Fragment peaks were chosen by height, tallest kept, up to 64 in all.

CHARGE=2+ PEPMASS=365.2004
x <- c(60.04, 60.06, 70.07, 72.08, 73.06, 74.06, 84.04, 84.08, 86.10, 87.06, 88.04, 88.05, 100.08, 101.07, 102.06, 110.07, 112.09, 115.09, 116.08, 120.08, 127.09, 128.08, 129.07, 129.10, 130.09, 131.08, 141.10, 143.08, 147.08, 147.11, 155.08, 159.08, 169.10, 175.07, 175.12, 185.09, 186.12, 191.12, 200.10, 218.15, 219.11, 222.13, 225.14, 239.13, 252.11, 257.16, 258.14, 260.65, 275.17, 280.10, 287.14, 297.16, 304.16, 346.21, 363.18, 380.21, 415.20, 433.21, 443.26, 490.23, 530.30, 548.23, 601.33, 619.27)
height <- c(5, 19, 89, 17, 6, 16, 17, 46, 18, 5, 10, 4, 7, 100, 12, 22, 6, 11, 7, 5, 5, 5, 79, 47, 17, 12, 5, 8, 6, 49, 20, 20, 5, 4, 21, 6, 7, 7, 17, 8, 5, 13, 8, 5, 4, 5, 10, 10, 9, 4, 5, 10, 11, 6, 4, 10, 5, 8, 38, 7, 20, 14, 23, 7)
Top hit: GAASPAQK
Probability correct: 0.99
PTMs: none
Elemental formula: C30H52N10O11
Mass error: +6.2 ppm
Intensity explained: 67%
Bond coverage: 6 of 7
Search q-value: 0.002
From protein: Microtubule-associated protein tau (Mapt, P10637)
Residues: 448-455
Matched peaks: [(147.11, "y1"), (275.17, "y2"), (346.21, "y3"), (443.26, "y4"), (222.13, "y4++"), (530.30, "y5"), (601.33, "y6"), (129.07, "b2"), (200.10, "b3"), (287.14, "b4"), (129.10, "y1-H2O"), (130.09, "y1-NH3"), (257.16, "y2-H2O"), (258.14, "y2-NH3"), (101.07, "a2"), (115.09, "int. AA-CO"), (131.08, "int. AS-CO"), (141.10, "int. PA-CO"), (143.08, "int. AA"), (159.08, "int. AS"), (169.10, "int. PA"), (185.09, "int. SP"), (297.16, "int. PAQ"), (60.04, "S immonium"), (70.07, "P immonium"), (84.04, "Q-NH3 immonium"), (84.08, "K-NH3 immonium")]
Probable co-eluting peptide: KHGGPADEER/3 at m/z 365.85, with y1 175.12, y2 304.16, b4 380.21, y3 433.21, y4 548.23, y5 619.27

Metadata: Source organism: Mus musculus. Recorded for this sample: material: brain tryptic digest; dose: 100 ng peptide injected. The sample was digested using trypsin. Tandem mass spectra were obtained on Q Exactive by means of HCD fragmentation.